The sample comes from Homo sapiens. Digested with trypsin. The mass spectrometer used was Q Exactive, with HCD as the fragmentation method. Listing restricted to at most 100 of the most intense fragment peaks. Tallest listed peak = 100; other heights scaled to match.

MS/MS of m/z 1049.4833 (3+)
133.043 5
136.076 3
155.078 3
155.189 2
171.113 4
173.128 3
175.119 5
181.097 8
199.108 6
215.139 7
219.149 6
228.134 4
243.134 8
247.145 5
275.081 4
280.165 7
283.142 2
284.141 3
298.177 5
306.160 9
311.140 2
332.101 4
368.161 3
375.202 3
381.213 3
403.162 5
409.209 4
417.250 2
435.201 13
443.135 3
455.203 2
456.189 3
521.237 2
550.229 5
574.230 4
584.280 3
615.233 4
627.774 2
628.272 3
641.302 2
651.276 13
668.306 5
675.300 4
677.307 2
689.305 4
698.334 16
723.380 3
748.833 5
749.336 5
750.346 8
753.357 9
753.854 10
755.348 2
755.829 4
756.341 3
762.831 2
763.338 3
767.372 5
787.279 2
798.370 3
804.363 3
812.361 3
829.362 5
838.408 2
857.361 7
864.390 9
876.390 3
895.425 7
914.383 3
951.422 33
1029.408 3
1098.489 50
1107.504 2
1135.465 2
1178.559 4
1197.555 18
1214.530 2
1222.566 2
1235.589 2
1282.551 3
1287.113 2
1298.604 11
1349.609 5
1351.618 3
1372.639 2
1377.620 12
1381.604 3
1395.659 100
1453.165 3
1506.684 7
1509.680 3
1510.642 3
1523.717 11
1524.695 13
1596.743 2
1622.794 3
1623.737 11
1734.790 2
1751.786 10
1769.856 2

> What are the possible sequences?
LEC[Carbamidomethyl]GGGPWGN[Deamidated]KGYFVQPTVFSNVTDEMR (near certain, 98%)

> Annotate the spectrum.
y1 +R 175.119 | y2 +M 306.160 | y3 +E 435.201 | y4 +D 550.229 | y5 +T 651.276 | y6 +V 750.346 | y7 +N 864.390 | y8 +S 951.422 | y9 +F 1098.489 | y10 +V 1197.555 | y11 +T 1298.604 | y12 +P 1395.659 | y12++ 698.334 | y13 +Q 1523.717 | y14 +V 1622.794 | y15 +F 1769.856 | y22++ 1287.113 | y25++ +GGG 1372.639 | b2 +LE 243.134 | b3 +C[Carbamidomethyl] 403.162 | b6 +GGG 574.230 | b8 +PW 857.361 | b9 +G 914.383 | b10 +N[Deamidated] 1029.408 | b12 +KG 1214.530 | b13++ +Y 689.305 | b14++ +F 762.831 | b15 +V 1623.737 | b15++ 812.361 | b16 +Q 1751.786 | b16++ 876.390 | y13-NH3 1506.684 | y13-H2O++ 753.357 | y13-NH3++ 753.854 | a2 215.139 | a8 829.362 | int. PT-CO 171.113 | int. PT-H2O 181.097 | int. PT 199.108 | int. FV-CO 219.149 | int. VQ 228.134 | int. FV 247.145 | int. C[Carbamidomethyl]GG 275.081 | int. PTV-H2O 280.165 | int. YF-CO 283.142 | int. PW 284.141 | int. PTV 298.177 | int. YF 311.140 | int. C[Carbamidomethyl]GGG 332.101 | int. GYF 368.161 | int. FVQ 375.202 | int. PWGN[Deamidated] 456.189 | int. PWGN[Deamidated]K 584.280 | int. PWGN[Deamidated]KG 641.302 | imm(C(cam)) 133.043 | imm(Y) 136.076 | b14++ isotope 763.338

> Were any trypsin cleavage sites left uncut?
Yes, 1; the enzyme did not cut after K11.

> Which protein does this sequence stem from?
Aldehyde dehydrogenase 1A1 (ALDH1A1, P00352), residues 368 to 395.

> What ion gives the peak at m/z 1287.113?
The annotation at m/z 1287.113 is y22++, which stands for the last 22 residues (PWGNKGYFVQPTVFSNVTDEMR), charge 2+.